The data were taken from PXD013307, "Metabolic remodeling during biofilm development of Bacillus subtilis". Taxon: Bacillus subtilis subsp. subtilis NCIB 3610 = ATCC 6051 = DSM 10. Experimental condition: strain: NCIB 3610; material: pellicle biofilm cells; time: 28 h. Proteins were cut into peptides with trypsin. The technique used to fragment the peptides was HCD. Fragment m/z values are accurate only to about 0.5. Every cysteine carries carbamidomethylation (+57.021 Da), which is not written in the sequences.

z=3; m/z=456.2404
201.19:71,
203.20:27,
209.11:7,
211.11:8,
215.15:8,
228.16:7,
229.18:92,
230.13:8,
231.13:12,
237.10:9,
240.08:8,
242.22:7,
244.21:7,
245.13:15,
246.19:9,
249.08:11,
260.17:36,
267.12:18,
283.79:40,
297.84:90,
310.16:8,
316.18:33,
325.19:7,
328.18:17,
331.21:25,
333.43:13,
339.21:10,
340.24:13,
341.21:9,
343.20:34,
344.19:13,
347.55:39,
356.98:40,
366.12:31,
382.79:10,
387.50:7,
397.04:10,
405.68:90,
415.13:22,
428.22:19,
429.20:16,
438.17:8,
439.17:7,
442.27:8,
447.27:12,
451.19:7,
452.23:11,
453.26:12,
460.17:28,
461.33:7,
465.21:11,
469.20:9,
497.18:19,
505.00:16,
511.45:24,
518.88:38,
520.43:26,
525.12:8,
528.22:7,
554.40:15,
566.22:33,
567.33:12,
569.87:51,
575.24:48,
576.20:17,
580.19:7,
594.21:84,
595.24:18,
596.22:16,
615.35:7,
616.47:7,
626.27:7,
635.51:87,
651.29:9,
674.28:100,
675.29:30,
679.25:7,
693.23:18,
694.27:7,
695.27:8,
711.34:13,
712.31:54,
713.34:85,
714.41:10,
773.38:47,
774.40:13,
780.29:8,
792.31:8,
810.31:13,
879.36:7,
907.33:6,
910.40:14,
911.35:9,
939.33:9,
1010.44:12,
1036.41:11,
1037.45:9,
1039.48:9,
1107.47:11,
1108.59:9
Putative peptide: PMVEHVVDEALK (high, 99%)
PTMs: none; Monoisotopic mass: 1365.6962 Da; Bond coverage: 10 of 11; From protein: Bifunctional protein GlmU (glmU, P14192); Protein positions: 32-43; Organism: Bacillus subtilis; Neutral mass: 1365.699 Da; Residues the ladder does not order: L11-K12
Peak annotations:
201.19 → a2
229.18 → b2 or b4^2
242.22 → y2-18
260.17 → y2
297.84 → b5^2
310.16 → b3-18
328.18 → b3
331.21 → y3
347.55 → b6^2 or y9^3
460.17 → y4
461.33 → y4 iso1
518.88 → b9^2
520.43 → y9^2
554.40 → b10^2
569.87 → y10^2
575.24 → y5
594.21 → b5
595.24 → b5 iso1
626.27 → y11-18^2
635.51 → y11^2
674.28 → y6
675.29 → y6 iso1
693.23 → b6
694.27 → b6 iso1
773.38 → y7
774.40 → y7 iso1
792.31 → b7
907.33 → b8
910.40 → y8
911.35 → y8 iso1
1036.41 → b9
1037.45 → b9 iso1
1039.48 → y9
1107.47 → b10
1108.59 → b10 iso1